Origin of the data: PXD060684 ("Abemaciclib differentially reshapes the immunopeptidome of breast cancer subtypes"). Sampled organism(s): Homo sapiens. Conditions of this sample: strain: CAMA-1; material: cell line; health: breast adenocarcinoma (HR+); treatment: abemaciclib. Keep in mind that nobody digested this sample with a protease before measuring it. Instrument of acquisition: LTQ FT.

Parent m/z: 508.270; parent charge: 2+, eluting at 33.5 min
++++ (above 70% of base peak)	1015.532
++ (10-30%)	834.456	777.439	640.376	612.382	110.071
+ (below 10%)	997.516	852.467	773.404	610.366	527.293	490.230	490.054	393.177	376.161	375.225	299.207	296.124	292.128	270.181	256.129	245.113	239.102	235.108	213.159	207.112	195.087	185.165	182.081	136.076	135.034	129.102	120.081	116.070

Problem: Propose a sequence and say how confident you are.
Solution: RVSPSIHGY, 0.99

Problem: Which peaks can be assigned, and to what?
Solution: 110.07 Imm-H, 136.08 Imm-Y, 182.08 y1, 239.10 y2, 376.16 y3, 527.29 b5, 612.38 a6, 640.38 b6, 777.44 b7, 834.46 b8, 1015.53 parent